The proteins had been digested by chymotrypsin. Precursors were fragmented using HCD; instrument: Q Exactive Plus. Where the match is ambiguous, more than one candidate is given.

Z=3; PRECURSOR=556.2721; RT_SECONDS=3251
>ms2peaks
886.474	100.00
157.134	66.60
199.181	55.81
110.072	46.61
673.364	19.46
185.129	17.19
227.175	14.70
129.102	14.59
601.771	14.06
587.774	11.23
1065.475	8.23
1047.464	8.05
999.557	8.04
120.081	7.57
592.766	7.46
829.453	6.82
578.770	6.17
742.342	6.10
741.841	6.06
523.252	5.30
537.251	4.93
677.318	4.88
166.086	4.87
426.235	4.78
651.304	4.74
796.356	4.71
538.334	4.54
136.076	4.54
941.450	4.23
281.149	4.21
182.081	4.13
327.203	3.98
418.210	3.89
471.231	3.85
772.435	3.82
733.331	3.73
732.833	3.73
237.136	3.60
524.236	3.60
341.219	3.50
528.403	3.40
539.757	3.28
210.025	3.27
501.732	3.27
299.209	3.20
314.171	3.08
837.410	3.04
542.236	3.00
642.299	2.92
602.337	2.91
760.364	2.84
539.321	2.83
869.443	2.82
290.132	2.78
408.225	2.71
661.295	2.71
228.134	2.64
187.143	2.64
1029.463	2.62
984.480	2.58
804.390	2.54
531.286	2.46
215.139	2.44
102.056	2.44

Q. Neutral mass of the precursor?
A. With 1.00728 as the proton mass, (m/z − 1.00728) × 3 = 1665.794 Da.

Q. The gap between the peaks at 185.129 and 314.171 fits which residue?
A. It works out to 129.042, which fits glutamate (E) (residue mass 129.043).

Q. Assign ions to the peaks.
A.
- 157.13: a_2
- 110.07: H immonium
- 185.13: b_2
- 120.08: F immonium
- 742.34: y_13^2 M+1
- 741.84: y_13^2
- 677.32: y_12^2
- 136.08: Y immonium
- 941.45: y_8
- 281.15: y_2
- 182.08: y_1
- 418.21: y_3
- 471.23: y_8^2
- 733.33: y_13-18^2 M+1
- 732.83: y_13-18^2
- 539.76: y_9^2
- 314.17: b_3
- 804.39: y_7
- 102.06: E immonium

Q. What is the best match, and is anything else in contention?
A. AIEAGFHHIDSAHVY
Reliability: 0.99
Other candidates: none found
Further peaks fit a co-eluting peptide: IIGGVAARDQL [z=2] - b_2 227.18, b_4 341.22, y_4 531.29, y_6 673.36, y_7 772.44, y_8 829.45, y_9 886.47, y_10 999.56